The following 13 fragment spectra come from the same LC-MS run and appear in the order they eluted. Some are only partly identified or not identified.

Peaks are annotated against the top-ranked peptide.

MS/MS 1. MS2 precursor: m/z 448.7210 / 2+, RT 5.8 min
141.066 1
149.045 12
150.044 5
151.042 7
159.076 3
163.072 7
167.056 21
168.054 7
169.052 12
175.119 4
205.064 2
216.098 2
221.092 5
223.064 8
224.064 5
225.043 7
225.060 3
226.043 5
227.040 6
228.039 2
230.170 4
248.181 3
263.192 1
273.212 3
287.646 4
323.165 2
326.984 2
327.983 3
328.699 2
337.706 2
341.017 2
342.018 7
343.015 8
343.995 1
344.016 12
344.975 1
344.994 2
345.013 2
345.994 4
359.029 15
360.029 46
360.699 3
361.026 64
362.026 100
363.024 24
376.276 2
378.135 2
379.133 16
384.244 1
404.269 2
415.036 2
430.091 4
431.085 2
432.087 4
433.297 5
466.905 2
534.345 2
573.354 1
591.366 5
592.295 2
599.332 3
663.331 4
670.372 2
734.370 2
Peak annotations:
163.072 → y2
230.170 → intact tag
663.331 → b4
599.332 → b4-CH4SO
670.372 → b5-CH4SO
734.370 → b5
216.098 → y3-H2O
592.295 → b3
Top candidate: [TMT6plex]-M[Oxidation]QSAASG
Confidence in the match: 25%
Competing matches: anything else (confidence 75%)

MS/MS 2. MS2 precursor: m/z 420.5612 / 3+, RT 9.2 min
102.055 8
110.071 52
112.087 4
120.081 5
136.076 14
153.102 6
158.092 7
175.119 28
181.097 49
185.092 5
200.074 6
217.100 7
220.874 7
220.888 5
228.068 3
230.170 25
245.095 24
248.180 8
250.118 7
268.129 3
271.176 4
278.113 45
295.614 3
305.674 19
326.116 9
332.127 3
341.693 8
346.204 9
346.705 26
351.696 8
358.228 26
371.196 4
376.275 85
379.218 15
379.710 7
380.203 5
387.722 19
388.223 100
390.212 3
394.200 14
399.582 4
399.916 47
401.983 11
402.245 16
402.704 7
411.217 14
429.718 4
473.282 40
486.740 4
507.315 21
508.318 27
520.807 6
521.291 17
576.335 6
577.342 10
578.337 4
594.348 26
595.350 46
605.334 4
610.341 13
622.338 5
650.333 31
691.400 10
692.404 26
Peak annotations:
110.071 → imm. H
473.282 → y4
650.333 → b3
175.119 → y1
358.228 → b1
230.170 → intact tag
305.674 → y5++
521.291 → b2
402.245 → y3
394.200 → b4++
136.076 → imm. Y
610.341 → y5
102.055 → imm. E
158.092 → y1-NH3
622.338 → a3
429.718 → b5++
486.740 → b6++
112.087 → imm. R-NH3
271.176 → y2-NH3
Top candidate: [TMT6plex]-QYEHANIR
Confidence in the match: 99%
Competing matches: n/a

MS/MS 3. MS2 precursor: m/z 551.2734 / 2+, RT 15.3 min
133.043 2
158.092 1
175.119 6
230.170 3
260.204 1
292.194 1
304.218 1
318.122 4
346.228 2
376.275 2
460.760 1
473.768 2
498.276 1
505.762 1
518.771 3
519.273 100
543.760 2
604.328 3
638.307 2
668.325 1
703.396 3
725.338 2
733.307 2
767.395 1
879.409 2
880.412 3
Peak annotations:
519.273 → precursor-CH4SO++
175.119 → y1
318.122 → y2-NH3
230.170 → intact tag
703.396 → b5-CH4SO
604.328 → b4-CH4SO
638.307 → y5
725.338 → y6
133.043 → imm. C(cam)
668.325 → b4
158.092 → y1-NH3
767.395 → b5
Top candidate: [TMT6plex]-M[Oxidation]SGFVC[Carbamidomethyl]R
Confidence in the match: 90%
Competing matches: n/a

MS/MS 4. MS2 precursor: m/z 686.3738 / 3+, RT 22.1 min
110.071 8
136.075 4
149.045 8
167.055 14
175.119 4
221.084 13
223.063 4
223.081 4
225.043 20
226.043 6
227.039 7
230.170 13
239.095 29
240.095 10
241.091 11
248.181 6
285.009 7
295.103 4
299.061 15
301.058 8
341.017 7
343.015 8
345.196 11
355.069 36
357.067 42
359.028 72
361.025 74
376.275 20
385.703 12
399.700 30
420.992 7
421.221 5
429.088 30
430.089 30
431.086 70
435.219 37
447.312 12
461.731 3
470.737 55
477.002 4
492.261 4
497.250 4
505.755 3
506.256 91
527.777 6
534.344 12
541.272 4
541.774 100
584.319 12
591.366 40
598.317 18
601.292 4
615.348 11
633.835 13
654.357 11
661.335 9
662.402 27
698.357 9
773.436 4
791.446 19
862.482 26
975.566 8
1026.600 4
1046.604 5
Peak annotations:
541.774 → b9++
506.256 → b8++
470.737 → b7++
591.366 → y4
435.219 → b6++
399.700 → b5++
662.402 → y5
862.482 → y7
376.275 → y1
791.446 → y6
598.317 → b10++
230.170 → intact tag
633.835 → b11++
447.312 → y2
534.344 → y3
661.335 → b4
698.357 → b12++
975.566 → y8
110.071 → imm. H
1046.604 → y9
497.250 → b8-H2O++
773.436 → y6-H2O
461.731 → b7-H2O++
Top candidate: [TMT6plex]-STQDHAAAAIAEAGSAK[TMT6plex]
Confidence in the match: 99%
Competing matches: n/a

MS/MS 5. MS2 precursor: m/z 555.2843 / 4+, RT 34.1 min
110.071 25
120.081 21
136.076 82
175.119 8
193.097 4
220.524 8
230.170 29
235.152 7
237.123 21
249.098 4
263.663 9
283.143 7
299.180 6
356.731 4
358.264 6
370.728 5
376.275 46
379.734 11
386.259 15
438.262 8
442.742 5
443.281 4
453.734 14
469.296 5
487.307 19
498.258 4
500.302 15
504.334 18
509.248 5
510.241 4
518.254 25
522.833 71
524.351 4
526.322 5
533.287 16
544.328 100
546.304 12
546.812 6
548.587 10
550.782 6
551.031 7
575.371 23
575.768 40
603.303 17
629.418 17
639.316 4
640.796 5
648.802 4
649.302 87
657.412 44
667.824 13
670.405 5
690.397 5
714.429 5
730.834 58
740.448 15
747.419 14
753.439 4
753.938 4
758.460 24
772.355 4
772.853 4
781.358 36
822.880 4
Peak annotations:
544.328 → b4
649.302 → y9++
136.076 → imm. Y
730.834 → y10++
376.275 → y1
657.412 → b5
575.768 → y8++
781.358 → y11++
230.170 → intact tag
110.071 → imm. H
758.460 → b6
575.371 → y3
120.081 → imm. F
487.307 → b3
504.334 → y2
629.418 → a5
386.259 → b2
740.448 → b6-H2O
747.419 → y5
551.031 → precursor-NH3++++
550.782 → precursor-H2O++++
358.264 → a2
526.322 → b4-H2O
469.296 → b3-H2O
442.742 → y6++
690.397 → y4
498.258 → y7-H2O++
772.853 → y11-H2O++ isotope
772.355 → y11-H2O++
Top candidate: [TMT6plex]-GVTGLTYFDEHGDAQK[TMT6plex] plus a sodium ion in place of a proton (+21.982 Da), site not determined
Confidence in the match: 90%
Competing matches: n/a

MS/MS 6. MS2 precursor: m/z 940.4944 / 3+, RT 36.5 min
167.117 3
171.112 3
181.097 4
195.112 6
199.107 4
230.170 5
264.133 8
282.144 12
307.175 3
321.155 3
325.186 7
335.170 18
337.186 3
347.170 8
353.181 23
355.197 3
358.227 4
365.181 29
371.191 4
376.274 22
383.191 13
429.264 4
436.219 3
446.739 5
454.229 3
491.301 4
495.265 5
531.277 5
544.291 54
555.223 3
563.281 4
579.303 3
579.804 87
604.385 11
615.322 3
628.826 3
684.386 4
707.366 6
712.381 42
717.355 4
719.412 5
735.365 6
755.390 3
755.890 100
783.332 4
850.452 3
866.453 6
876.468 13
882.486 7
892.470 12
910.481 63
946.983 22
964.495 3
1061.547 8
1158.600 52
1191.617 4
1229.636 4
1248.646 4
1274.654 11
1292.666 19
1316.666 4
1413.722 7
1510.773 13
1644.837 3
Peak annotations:
579.804 → y8++
910.481 → b7
544.291 → b3
1158.600 → y8
712.381 → b5
353.181 → internal PSAP
376.274 → y1
1292.666 → b11
383.191 → internal TPPS
892.470 → b7-H2O
282.144 → internal PPS
1274.654 → b11-H2O
604.385 → y3
264.133 → internal PPS-H2O
1061.547 → y7
882.486 → a7
1413.722 → y11
707.366 → y11++
195.112 → internal PP
230.170 → intact tag
531.277 → y7++
719.412 → y4
181.097 → internal PT-H2O
358.227 → b1
491.301 → y2
563.281 → internal P[Oxidation]PSAPP
684.386 → a5
429.264 → b2
1316.666 → y10
199.107 → internal PT
1229.636 → y9
1191.617 → b10
850.452 → y5
171.112 → internal PT-CO
615.322 → y9++
167.117 → internal PP-CO
964.495 → y6
555.223 → internal PPNMD
Top candidate: [TMT6plex]-QADPAPTPPSTP[Oxidation]PSAPPNMDLDK[TMT6plex] as its M+1 isotope
Confidence in the match: 85%
Competing matches: anything else (confidence 15%)

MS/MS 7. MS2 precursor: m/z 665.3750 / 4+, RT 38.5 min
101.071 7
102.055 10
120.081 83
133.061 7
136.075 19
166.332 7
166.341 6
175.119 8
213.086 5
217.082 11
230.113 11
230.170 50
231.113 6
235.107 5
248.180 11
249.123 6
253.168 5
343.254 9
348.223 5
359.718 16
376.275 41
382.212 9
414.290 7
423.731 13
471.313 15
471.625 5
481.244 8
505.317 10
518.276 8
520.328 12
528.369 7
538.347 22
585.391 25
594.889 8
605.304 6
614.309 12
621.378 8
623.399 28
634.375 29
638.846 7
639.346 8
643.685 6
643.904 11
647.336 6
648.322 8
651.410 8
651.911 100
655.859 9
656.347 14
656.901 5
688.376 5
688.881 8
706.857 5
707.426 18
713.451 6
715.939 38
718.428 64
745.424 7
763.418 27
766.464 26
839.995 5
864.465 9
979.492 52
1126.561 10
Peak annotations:
651.911 → y9++
120.081 → imm. F
718.428 → y5
979.492 → b7
230.170 → intact tag
376.275 → y1
715.939 → y10++
634.375 → b4
623.399 → y8++
763.418 → b5
766.464 → y11++
585.391 → internal GGLK[TMT6plex]
538.347 → y6++
136.075 → imm. Y
707.426 → y10-NH3++
359.718 → y5++
471.313 → b3
520.328 → y3
217.082 → internal TD
230.113 → internal TQ
102.055 → imm. E
1126.561 → b8
343.254 → b1
864.465 → b6
621.378 → y4
594.889 → y7++
528.369 → internal GLK[TMT6plex]
101.071 → imm. Q
414.290 → b2
249.123 → internal FT
231.113 → internal FT-H2O
839.995 → y12++
Top candidate: [TMT6plex]-IAGYETDFTQGGLK[TMT6plex]PTGSK[TMT6plex] as its M+1 isotope
Confidence in the match: 99%
Competing matches: n/a

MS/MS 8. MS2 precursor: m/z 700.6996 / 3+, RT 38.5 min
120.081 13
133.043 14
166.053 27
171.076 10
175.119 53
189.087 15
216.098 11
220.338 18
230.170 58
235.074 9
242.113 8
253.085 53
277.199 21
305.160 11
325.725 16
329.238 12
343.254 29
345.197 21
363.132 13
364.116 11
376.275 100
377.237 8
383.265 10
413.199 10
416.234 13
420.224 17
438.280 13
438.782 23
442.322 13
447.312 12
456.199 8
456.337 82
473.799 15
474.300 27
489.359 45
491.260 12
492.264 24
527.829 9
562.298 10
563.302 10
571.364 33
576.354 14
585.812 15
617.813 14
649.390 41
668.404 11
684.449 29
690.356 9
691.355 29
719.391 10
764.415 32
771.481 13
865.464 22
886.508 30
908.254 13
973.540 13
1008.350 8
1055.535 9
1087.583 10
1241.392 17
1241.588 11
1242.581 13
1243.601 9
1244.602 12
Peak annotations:
376.275 → y1
230.170 → intact tag
489.359 → y2
649.390 → y3
571.364 → b3
764.415 → y4
886.508 → b6
684.449 → b4
865.464 → y5
133.043 → imm. C(cam)
442.322 → b2
363.132 → internal NM[Oxidation]T
771.481 → b5
973.540 → b7
329.238 → b1
364.116 → internal M[Oxidation]TD
1087.583 → b8
Top candidate: [TMT6plex]-VIELSDSNM[Oxidation]TDC[Carbamidomethyl]LK[TMT6plex] as its M+1 isotope
Confidence in the match: 99%
Competing matches: n/a

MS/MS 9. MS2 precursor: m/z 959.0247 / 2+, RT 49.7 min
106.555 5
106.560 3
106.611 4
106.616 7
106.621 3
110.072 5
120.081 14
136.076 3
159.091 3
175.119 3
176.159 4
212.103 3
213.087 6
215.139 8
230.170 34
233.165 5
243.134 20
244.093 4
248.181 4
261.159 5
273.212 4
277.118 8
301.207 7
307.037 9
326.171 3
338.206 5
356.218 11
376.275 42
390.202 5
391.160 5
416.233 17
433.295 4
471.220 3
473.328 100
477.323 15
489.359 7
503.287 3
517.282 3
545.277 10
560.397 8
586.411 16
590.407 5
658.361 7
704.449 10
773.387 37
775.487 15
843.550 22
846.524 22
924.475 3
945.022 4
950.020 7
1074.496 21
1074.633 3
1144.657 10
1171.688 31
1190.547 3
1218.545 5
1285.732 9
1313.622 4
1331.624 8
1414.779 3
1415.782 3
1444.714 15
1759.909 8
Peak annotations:
473.328 → y2
376.275 → y1
773.387 → b5
230.170 → intact tag
843.550 → y6
1074.496 → b7
243.134 → internal EL
416.233 → b2
586.411 → y3
1444.714 → b11
545.277 → b3
1144.657 → y8
215.139 → internal EL-CO
1331.624 → b10
950.020 → precursor-H2O++
301.207 → b1
658.361 → b4
1218.545 → b9
273.212 → a1
1313.622 → b10-H2O
159.091 → imm. W
517.282 → a3
1190.547 → a9
Top candidate: [TMT6plex]-ADELDWN[Deamidated]GSILPK[TMT6plex]
Confidence in the match: 98%
Competing matches: n/a

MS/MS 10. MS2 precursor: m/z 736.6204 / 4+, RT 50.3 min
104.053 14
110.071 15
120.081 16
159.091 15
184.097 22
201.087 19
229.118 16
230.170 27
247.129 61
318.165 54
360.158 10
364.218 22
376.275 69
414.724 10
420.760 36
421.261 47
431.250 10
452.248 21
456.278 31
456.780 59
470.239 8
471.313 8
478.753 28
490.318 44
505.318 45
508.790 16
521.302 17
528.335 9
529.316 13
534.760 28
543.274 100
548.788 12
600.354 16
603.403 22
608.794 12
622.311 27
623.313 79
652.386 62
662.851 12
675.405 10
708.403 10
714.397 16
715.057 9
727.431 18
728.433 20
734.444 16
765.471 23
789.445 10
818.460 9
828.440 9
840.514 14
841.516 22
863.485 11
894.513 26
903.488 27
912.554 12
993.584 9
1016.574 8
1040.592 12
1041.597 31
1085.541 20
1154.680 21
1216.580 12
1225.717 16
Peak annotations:
376.275 → y1
490.318 → y2
903.488 → b6
230.170 → intact tag
603.403 → y3
734.444 → y4
120.081 → imm. F
159.091 → imm. W
104.053 → imm. M
863.485 → y5
789.445 → b5
675.405 → b4
528.335 → b3
1016.574 → b7
471.313 → b2
Top candidate: [TMT6plex]-QLGFNNIEEADDGSTGW[Oxidation]EMLNK[TMT6plex] as its M+1 isotope
Confidence in the match: 90%
Competing matches: n/a

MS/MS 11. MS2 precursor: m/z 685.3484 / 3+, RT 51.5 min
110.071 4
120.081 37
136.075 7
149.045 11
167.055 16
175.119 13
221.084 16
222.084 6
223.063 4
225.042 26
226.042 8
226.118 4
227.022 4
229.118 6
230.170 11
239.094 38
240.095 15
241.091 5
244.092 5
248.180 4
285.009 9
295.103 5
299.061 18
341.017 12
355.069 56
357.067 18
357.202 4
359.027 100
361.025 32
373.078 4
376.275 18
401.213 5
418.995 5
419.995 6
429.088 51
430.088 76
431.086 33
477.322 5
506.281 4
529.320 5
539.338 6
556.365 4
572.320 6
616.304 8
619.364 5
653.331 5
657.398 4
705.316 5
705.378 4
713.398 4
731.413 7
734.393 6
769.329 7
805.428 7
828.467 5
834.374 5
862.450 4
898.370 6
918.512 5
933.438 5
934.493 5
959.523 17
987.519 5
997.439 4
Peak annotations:
120.081 → imm. F
175.119 → y1
230.170 → intact tag
616.304 → y5
734.393 → b4
619.364 → b3
401.213 → y3
506.281 → b2
862.450 → b5
Top candidate: [TMT6plex]-EFIDQAFNEITNPER as its M+2 isotope
Confidence in the match: 40%
Competing matches: anything else (confidence 60%)

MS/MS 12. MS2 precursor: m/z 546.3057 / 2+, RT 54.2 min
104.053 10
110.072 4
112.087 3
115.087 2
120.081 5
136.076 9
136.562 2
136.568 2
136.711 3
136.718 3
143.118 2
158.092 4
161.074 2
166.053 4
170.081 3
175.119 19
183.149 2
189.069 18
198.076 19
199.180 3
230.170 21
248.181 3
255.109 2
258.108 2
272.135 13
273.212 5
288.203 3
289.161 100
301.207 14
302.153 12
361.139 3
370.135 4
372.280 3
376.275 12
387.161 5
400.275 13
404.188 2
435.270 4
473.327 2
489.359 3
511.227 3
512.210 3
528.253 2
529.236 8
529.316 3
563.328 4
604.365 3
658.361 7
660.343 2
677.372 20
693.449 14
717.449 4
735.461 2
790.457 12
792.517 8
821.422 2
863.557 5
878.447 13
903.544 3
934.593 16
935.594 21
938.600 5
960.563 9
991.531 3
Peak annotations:
677.372 → y5
175.119 → y1
189.069 → b2
302.153 → b3
790.457 → y6
104.053 → imm. M
960.563 → y8
120.081 → imm. F
158.092 → y1-NH3
563.328 → y4
435.270 → y3
112.087 → imm. R-NH3
903.544 → y7
288.203 → y2
660.343 → y5-NH3
161.074 → a2
Top candidate: MGLINQFLR
Confidence in the match: 99%
Competing matches: n/a

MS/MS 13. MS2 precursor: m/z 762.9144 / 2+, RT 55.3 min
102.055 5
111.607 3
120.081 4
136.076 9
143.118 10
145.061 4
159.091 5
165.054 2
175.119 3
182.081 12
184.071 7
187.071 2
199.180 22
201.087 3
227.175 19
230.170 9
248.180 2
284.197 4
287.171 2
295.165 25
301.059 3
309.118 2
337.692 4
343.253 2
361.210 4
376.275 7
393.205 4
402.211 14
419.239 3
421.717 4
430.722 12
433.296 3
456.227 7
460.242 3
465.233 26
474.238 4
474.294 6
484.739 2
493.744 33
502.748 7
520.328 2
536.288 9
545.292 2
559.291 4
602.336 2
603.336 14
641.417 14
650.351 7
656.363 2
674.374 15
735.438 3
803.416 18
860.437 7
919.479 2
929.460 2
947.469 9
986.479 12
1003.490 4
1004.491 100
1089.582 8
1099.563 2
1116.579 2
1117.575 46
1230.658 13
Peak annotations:
1004.491 → b8
1117.575 → b9
295.165 → y2
199.180 → internal IL-CO
227.175 → internal IL
803.416 → b5
674.374 → b4
603.336 → b3
1230.658 → b10
182.081 → y1
986.479 → b8-H2O
947.469 → b7
230.170 → intact tag
136.076 → imm. Y
1089.582 → a9
860.437 → b6
474.294 → b2
102.055 → imm. E
361.210 → b1
145.061 → internal GS
284.197 → internal GIL
201.087 → internal EA
656.363 → b4-H2O
1099.563 → b9-H2O
929.460 → b7-H2O
187.071 → internal EG
919.479 → a7
Top candidate: [TMT6plex]-MIEAEGSGILLY
Confidence in the match: 99%
Competing matches: n/a

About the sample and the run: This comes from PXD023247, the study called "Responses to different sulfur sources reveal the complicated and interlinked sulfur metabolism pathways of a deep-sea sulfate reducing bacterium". Sample organism: Oceanidesulfovibrio marinus. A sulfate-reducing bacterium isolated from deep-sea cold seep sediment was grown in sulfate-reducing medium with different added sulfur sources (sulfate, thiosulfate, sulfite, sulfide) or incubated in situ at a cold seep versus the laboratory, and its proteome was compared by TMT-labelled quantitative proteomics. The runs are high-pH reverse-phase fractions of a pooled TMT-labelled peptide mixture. The sample: run type: fraction series; strain: CS1; material: cells. Enzymatic digestion was performed using trypsin. MS/MS on Q Exactive Plus, fragmentation by HCD.